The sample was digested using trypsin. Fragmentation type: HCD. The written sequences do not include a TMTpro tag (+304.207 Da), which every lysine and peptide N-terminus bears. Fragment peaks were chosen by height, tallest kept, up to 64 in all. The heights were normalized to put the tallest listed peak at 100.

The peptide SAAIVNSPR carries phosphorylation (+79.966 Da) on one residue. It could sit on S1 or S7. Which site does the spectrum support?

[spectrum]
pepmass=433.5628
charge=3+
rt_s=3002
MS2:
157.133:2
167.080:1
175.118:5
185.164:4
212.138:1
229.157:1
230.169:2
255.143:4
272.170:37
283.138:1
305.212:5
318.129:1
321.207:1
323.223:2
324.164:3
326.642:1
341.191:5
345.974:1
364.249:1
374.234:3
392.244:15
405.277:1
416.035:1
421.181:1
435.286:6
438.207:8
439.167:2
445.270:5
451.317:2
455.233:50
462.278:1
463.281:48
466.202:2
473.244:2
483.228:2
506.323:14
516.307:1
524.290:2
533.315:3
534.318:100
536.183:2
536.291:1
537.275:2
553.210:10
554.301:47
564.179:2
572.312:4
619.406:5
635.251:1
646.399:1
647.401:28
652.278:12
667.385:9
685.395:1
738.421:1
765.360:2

The modification is placed on S7, which gives SAAIVNS(ph)PR. With the modification on S7 there is a fit to b2 at 463.281, b3 at 534.318 and b4 at 647.401; with it on S1 there is not.

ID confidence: 99%
Fragment matches: 175.118 y1, 255.143 y2-17, 272.170 y2, 305.212 tag ion, 318.129 y5-17^2, 326.642 y5^2, 341.191 y3-98, 364.249 a1, 392.244 b1, 435.286 a2, 439.167 y3, 445.270 b2-18, 455.233 y4-98, 463.281 b2, 506.323 a3, 516.307 b3-18, 534.318 b3, 536.183 y4-17, 553.210 y4, 554.301 y5-98, 619.406 a4, 635.251 y5-17, 647.401 b4, 652.278 y5, 667.385 y6-98, 738.421 y7-98, 765.360 y6